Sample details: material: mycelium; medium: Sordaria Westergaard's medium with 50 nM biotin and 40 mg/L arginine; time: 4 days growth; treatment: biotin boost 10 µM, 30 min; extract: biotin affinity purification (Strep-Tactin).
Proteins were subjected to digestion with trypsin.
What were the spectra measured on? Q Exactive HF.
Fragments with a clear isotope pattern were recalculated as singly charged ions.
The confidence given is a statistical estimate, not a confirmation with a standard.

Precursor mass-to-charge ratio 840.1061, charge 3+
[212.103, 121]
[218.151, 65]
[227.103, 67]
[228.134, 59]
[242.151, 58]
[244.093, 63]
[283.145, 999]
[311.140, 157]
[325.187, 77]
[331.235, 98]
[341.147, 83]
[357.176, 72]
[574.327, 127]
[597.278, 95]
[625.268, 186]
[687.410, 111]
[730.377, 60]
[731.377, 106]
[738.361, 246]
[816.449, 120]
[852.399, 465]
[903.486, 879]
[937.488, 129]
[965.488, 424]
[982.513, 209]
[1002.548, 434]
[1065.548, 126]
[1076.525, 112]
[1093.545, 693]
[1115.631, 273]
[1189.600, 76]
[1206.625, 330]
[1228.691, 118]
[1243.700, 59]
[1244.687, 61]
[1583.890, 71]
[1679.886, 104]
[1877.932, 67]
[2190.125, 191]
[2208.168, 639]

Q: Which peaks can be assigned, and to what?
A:
mz,ion
218.151,y2
227.103,int PE
228.134,int LN
242.151,int IQ
244.093,int EN
283.145,a2
311.140,b2
331.235,y3
341.147,int PEN
357.176,int ELN
574.327,y5
687.410,y6
738.361,int PENFHL
816.449,y7
903.486,y8
1002.548,y9
1115.631,y10
1243.700,y11
1583.890,y14
2208.168,y19

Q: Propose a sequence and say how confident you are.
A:
#1 FYPENFHLNIQLVSELNELAK | secure

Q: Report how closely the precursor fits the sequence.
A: With a calculated m/z of 840.1041, the error comes to +2.4 ppm.